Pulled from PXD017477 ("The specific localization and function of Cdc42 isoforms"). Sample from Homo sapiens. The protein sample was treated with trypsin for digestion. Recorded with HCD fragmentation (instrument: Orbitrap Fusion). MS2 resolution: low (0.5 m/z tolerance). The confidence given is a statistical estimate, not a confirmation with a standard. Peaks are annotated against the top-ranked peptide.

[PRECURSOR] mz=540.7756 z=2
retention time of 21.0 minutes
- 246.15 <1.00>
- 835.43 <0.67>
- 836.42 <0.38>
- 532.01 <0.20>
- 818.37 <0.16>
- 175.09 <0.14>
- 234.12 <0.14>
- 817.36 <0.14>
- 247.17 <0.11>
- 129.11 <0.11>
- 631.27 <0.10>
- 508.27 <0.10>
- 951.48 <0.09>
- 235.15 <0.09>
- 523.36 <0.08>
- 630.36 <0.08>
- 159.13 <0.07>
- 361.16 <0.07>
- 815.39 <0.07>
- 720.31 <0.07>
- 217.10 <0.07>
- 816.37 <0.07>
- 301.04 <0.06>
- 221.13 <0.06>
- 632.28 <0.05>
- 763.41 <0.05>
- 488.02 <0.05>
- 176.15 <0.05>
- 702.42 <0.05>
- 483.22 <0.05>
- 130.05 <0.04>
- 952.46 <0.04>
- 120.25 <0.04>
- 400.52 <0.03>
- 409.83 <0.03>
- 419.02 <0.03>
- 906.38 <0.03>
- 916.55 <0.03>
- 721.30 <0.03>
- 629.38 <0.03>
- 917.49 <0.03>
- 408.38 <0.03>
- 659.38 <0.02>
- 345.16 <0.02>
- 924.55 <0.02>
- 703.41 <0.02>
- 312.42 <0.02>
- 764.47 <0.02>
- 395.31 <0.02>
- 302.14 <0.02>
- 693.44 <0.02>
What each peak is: [(175.09, "y1"), (246.15, "y2"), (532.01, "prec-H2O²⁺"), (817.36, "b8-H2O"), (818.37, "b8-NH3"), (835.43, "b8"), (836.42, "b8 iso1"), (906.38, "b9")]
Interpretation: QEPQPTPGAR, 40%
Observed mass: 1079.537 Da